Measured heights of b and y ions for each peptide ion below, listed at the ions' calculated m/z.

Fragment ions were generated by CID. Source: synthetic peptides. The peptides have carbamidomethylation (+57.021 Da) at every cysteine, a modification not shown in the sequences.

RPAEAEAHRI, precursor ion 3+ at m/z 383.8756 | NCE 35
<peaks>
132.102 <1> "y1"
163.103 <1> "b3^2"
213.135 <39> "y3^2"
227.624 <3> "b4^2"
248.653 <100> "y4^2"
254.161 <16> "b2"
263.143 <11> "b5^2"
288.203 <23> "y2"
313.174 <14> "y5^2"
325.198 <16> "b3"
327.664 <22> "b6^2"
348.693 <58> "y6^2"
363.182 <16> "b7^2"
413.214 <1> "y7^2"
425.262 <84> "y3"
431.712 <10> "b8^2"
448.733 <13> "y8^2"
454.241 <87> "b4"
496.299 <94> "y4"
497.259 <42> "y9^2"
509.762 <5> "b9^2"
525.278 <64> "b5"
625.342 <17> "y5"
654.321 <63> "b6"
696.379 <7> "y6"
725.358 <8> "b7"
825.421 <1> "y7"
862.417 <1> "b8"
896.458 <1> "y8"
993.511 <1> "y9"
</peaks>

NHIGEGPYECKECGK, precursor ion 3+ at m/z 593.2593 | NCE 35
<peaks>
183.100 <1> "b3^2"
204.134 <1> "y2"
211.611 <1> "b4^2"
247.107 <1> "y4^2"
252.109 <18> "b2"
276.132 <1> "b5^2"
304.643 <1> "b6^2"
311.155 <1> "y5^2"
353.169 <1> "b7^2"
364.165 <5> "y3"
365.193 <12> "b3"
391.170 <10> "y6^2"
422.215 <1> "b4"
455.691 <1> "y7^2"
493.208 <4> "y4"
499.222 <1> "b9^2"
537.223 <1> "y8^2"
551.257 <5> "b5"
579.238 <1> "b10^2"
585.750 <3> "y9^2"
608.279 <2> "b6"
614.260 <24> "y10^2"
621.302 <3> "y5"
643.285 <1> "b11^2"
678.782 <7> "y11^2"
705.331 <1> "b7"
707.292 <100> "y12^2"
707.806 <100> "b12^2"
763.834 <93> "y13^2"
781.333 <7> "y6"
787.822 <1> "b13^2"
816.333 <3> "b14^2"
832.364 <1> "y14^2"
868.395 <2> "b8"
910.376 <3> "y7"
997.437 <3> "b9"
1073.439 <1> "y8"
1157.468 <1> "b10"
1170.492 <1> "y9"
1227.513 <1> "y10"
1285.563 <1> "b11"
1356.556 <1> "y11"
</peaks>

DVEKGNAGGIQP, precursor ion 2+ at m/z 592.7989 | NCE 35
<peaks>
215.103 <4> "b2"
244.129 <8> "y2"
322.156 <1> "b6^2"
344.145 <3> "b3"
357.213 <2> "y3"
386.185 <1> "b8^2"
414.235 <2> "y4"
421.230 <1> "y9^2"
471.238 <28> "b10^2"
471.256 <28> "y5"
472.240 <13> "b4"
485.751 <10> "y10^2"
529.262 <2> "b5"
535.267 <100> "b11^2"
535.285 <100> "y11^2"
542.293 <7> "y6"
643.305 <7> "b6"
656.336 <2> "y7"
713.358 <25> "y8"
714.342 <21> "b7"
771.363 <5> "b8"
828.385 <12> "b9"
841.453 <4> "y9"
941.469 <41> "b10"
970.495 <4> "y10"
1069.527 <74> "b11"
1069.564 <74> "y11"
</peaks>

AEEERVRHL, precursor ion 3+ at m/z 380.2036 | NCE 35
<peaks>
132.102 <1> "y1"
201.087 <8> "b2"
213.135 <1> "y3^2"
262.669 <1> "y4^2"
269.161 <1> "y2"
308.140 <1> "b5^2"
330.130 <1> "b3"
340.719 <3> "y5^2"
357.674 <1> "b6^2"
405.241 <9> "y6^2"
425.262 <1> "y3"
435.725 <1> "b7^2"
459.172 <1> "b4"
469.762 <100> "y7^2"
504.254 <15> "b8^2"
524.330 <1> "y4"
534.283 <40> "y8^2"
615.273 <1> "b5"
714.342 <1> "b6"
809.474 <1> "y6"
870.443 <1> "b7"
</peaks>

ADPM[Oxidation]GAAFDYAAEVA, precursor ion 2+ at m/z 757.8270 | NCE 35
<peaks>
284.124 <1> "b3"
318.166 <4> "y3"
389.203 <6> "y4"
431.159 <13> "b4"
460.240 <12> "y5"
488.181 <9> "b5"
559.218 <98> "b6"
623.304 <27> "y6"
630.255 <100> "b7"
738.330 <35> "y7"
777.324 <54> "b8"
885.399 <68> "y8"
892.351 <30> "b9"
956.436 <77> "y9"
1027.473 <9> "y10"
1055.414 <27> "b10"
1084.495 <18> "y11"
1126.451 <22> "b11"
1197.488 <17> "b12"
1231.530 <1> "y12"
1326.531 <84> "b13"
1328.583 <15> "y13"
1425.599 <1> "b14"
</peaks>

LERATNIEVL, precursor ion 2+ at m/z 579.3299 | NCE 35
<peaks>
231.170 <9> "y2"
243.134 <2> "b2"
286.164 <1> "b5^2"
343.185 <1> "b6^2"
360.213 <4> "y3"
399.235 <3> "b3"
399.727 <3> "b7^2"
458.267 <1> "y8^2"
464.248 <23> "b8^2"
470.272 <1> "b4"
473.297 <2> "y4"
513.783 <100> "b9^2"
571.320 <4> "b5"
587.340 <1> "y5"
685.363 <5> "b6"
688.388 <1> "y6"
759.425 <1> "y7"
798.447 <14> "b7"
915.526 <1> "y8"
927.489 <33> "b8"
1026.558 <6> "b9"
1044.568 <1> "y9"
</peaks>

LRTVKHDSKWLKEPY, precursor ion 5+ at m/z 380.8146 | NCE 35
<peaks>
182.081 <17> "y1"
186.124 <1> "b3^2"
200.139 <1> "b5^3"
245.826 <11> "b6^3"
268.639 <1> "y4^2"
270.192 <2> "b2"
279.134 <6> "y2"
284.168 <4> "b7^3"
299.705 <2> "b5^2"
325.181 <3> "y5^2"
350.859 <1> "y8^3"
355.877 <6> "b9^3"
368.235 <100> "b6^2"
371.240 <1> "b3"
389.201 <1> "y9^3"
408.177 <5> "y3"
417.903 <7> "b10^3"
418.221 <7> "y6^2"
434.887 <35> "y10^3"
455.598 <8> "b11^3"
469.264 <7> "b8^2"
470.309 <5> "b4"
477.586 <1> "y11^3"
482.269 <2> "y7^2"
498.296 <13> "b12^3"
510.609 <1> "y12^3"
525.785 <4> "y8^2"
533.312 <6> "b9^2"
536.271 <10> "y4"
541.311 <20> "b13^3"
583.298 <7> "y9^2"
596.325 <1> "y14^3"
598.404 <6> "b5"
626.352 <1> "b10^2"
649.356 <1> "y5"
651.828 <1> "y10^2"
682.893 <1> "b11^2"
715.875 <1> "y11^2"
735.462 <1> "b6"
746.941 <1> "b12^2"
765.409 <1> "y12^2"
835.435 <1> "y6"
850.489 <1> "b7"
</peaks>

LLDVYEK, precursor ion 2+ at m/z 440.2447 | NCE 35
<peaks>
147.113 <2> "y1"
227.175 <42> "b2"
269.647 <1> "y4^2"
276.155 <1> "y2"
327.161 <1> "y5^2"
342.202 <9> "b3"
383.703 <1> "y6^2"
439.219 <1> "y3"
441.271 <1> "b4"
538.287 <10> "y4"
604.334 <1> "b5"
653.314 <100> "y5"
733.377 <2> "b6"
766.398 <19> "y6"
</peaks>

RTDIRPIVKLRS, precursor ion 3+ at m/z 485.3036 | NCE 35
<peaks>
187.095 <1> "b3^2"
188.121 <1> "y3^2"
252.169 <1> "y4^2"
258.156 <1> "b2"
262.151 <1> "y2"
321.688 <3> "b5^2"
358.245 <1> "y6^2"
370.214 <1> "b6^2"
373.183 <36> "b3"
375.235 <1> "y3"
406.771 <3> "y7^2"
476.290 <5> "b8^2"
484.822 <1> "y8^2"
486.267 <1> "b4"
503.330 <1> "y4"
540.338 <1> "b9^2"
541.364 <100> "y9^2"
596.880 <1> "b10^2"
598.877 <1> "y10^2"
602.398 <2> "y5"
642.368 <1> "b5"
649.401 <1> "y11^2"
715.482 <1> "y6"
739.421 <1> "b6"
812.535 <5> "y7"
852.505 <1> "b7"
</peaks>

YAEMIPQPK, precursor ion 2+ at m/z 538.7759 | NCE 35
<peaks>
235.108 <21> "b2"
235.142 <21> "y4^2"
244.166 <8> "y2"
291.684 <1> "y5^2"
357.204 <1> "y6^2"
364.150 <19> "b3"
372.224 <2> "y3"
421.726 <9> "y7^2"
457.244 <1> "y8^2"
469.277 <100> "y4"
495.191 <21> "b4"
582.361 <27> "y5"
608.275 <58> "b5"
705.328 <2> "b6"
713.401 <37> "y6"
833.386 <10> "b7"
842.444 <48> "y7"
913.481 <5> "y8"
930.439 <1> "b8"
</peaks>

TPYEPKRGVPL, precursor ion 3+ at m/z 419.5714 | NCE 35
<peaks>
132.102 <1> "y1"
199.108 <6> "b2"
229.155 <11> "y2"
271.176 <1> "y5^2"
328.223 <1> "y3"
436.735 <1> "b7^2"
448.272 <2> "y8^2"
491.214 <13> "b4"
514.780 <15> "b9^2"
529.803 <85> "y9^2"
541.346 <1> "y5"
563.306 <3> "b10^2"
578.330 <100> "y10^2"
588.266 <1> "b5"
669.441 <1> "y6"
716.361 <1> "b6"
766.493 <3> "y7"
872.462 <1> "b7"
895.536 <1> "y8"
929.484 <1> "b8"
1028.552 <1> "b9"
1058.599 <1> "y9"
</peaks>

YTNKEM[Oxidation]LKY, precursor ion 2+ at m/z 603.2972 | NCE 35
<peaks>
182.081 <3> "y1"
265.118 <18> "b2"
285.651 <1> "y4^2"
310.176 <18> "y2"
350.173 <1> "y5^2"
379.161 <4> "b3"
392.171 <2> "b6^2"
414.220 <3> "y6^2"
423.260 <9> "y3"
448.713 <2> "b7^2"
471.242 <40> "y7^2"
507.256 <9> "b4"
512.760 <81> "b8^2"
521.766 <74> "y8^2"
570.296 <18> "y4"
636.299 <12> "b5"
699.338 <24> "y5"
783.334 <24> "b6"
827.433 <15> "y6"
896.418 <100> "b7"
941.476 <30> "y7"
1024.513 <10> "b8"
1042.524 <4> "y8"
</peaks>

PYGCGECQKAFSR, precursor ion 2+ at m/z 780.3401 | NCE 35
<peaks>
261.123 <8> "b2"
262.151 <6> "y2"
318.145 <8> "b3"
409.219 <20> "y3"
478.175 <12> "b4"
480.257 <44> "y4"
513.245 <4> "y8^2"
535.197 <4> "b5"
540.716 <1> "b9^2"
576.234 <3> "b10^2"
608.352 <27> "y5"
650.282 <100> "y11^2"
664.240 <22> "b6"
693.284 <6> "b12^2"
731.814 <55> "y12^2"
736.410 <97> "y6"
824.270 <2> "b7"
896.441 <31> "y7"
952.329 <6> "b8"
1025.483 <7> "y8"
1080.424 <15> "b9"
1082.505 <35> "y9"
1151.461 <10> "b10"
1242.535 <9> "y10"
1298.529 <8> "b11"
1299.557 <38> "y11"
1385.561 <6> "b12"
1462.620 <5> "y12"
</peaks>

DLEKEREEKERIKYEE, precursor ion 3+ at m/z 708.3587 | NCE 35
<peaks>
229.118 <7> "b2"
277.103 <2> "y2"
284.634 <1> "y4^2"
308.153 <1> "b5^2"
341.176 <1> "y5^2"
358.161 <6> "b3"
386.203 <1> "b6^2"
419.227 <7> "y6^2"
440.166 <5> "y3"
450.725 <2> "b7^2"
483.748 <4> "y7^2"
486.256 <3> "b4"
515.246 <6> "b8^2"
547.796 <21> "y8^2"
568.261 <8> "y4"
579.293 <12> "b9^2"
612.317 <20> "y9^2"
615.298 <16> "b5"
643.815 <21> "b10^2"
676.838 <17> "y10^2"
681.345 <16> "y5"
721.865 <10> "b11^2"
754.889 <43> "y11^2"
771.400 <4> "b6"
778.407 <11> "b12^2"
819.410 <32> "y12^2"
837.446 <11> "y6"
842.455 <100> "b13^2"
883.458 <35> "y13^2"
900.442 <20> "b7"
923.987 <42> "b14^2"
947.979 <71> "y14^2"
966.489 <13> "y7"
988.508 <60> "b15^2"
1004.521 <1> "y15^2"
1029.485 <21> "b8"
1094.584 <6> "y8"
1157.580 <2> "b9"
1223.627 <1> "y9"
1286.622 <2> "b10"
1352.669 <1> "y10"
</peaks>